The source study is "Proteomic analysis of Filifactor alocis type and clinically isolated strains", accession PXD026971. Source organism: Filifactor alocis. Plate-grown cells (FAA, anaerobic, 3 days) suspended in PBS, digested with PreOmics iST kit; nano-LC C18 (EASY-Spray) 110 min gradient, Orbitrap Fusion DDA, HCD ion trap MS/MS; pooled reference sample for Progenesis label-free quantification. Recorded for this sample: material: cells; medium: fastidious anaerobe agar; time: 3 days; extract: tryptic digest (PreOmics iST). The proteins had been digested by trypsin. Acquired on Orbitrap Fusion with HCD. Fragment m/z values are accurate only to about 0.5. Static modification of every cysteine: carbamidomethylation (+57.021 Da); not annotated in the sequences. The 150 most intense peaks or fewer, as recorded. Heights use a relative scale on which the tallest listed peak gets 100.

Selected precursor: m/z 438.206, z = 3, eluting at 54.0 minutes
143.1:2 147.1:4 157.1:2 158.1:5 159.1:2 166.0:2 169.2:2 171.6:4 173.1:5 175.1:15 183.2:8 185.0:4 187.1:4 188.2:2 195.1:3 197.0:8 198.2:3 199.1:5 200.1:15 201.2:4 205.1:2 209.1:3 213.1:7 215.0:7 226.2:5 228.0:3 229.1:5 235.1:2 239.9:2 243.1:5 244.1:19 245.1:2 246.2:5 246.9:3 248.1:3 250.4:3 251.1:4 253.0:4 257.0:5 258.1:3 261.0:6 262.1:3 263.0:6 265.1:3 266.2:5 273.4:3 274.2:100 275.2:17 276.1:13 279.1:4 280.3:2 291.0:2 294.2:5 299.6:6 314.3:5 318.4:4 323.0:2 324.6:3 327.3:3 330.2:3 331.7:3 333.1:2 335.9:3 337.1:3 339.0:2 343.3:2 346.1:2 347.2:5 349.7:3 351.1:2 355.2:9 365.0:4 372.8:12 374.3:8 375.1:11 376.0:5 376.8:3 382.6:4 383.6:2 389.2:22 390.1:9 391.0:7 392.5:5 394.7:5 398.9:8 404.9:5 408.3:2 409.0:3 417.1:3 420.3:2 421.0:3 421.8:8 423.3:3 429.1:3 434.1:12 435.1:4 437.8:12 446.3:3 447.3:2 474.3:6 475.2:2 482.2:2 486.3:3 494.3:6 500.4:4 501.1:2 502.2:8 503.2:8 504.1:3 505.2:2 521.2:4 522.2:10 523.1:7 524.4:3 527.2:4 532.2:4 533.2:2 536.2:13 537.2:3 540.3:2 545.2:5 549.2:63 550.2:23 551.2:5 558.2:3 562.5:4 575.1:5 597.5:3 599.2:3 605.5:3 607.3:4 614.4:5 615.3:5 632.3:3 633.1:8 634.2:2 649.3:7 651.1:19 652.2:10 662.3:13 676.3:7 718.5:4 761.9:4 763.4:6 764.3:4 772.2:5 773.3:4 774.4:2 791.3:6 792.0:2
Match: KDFMEICDVR
Confidence: 99%
Formula: C55H89N15O18S2; Bond coverage: 7 of 9; From protein: Uncharacterized protein (HMPREF0389_00225, D6GRL9); Species: Filifactor alocis; Observed mass: 1311.596 Da; Residues whose order the peaks leave open: K1-D2, F3-M4
Annotation: y1-18 = 157.1, y1 = 175.1, b2 = 244.1, y2 = 274.2, y3 = 389.2, b4 = 522.2, y4 = 549.2, y4 M+1 = 550.2, b5 = 651.1, b5 M+1 = 652.2, y5 = 662.3, y6 = 791.3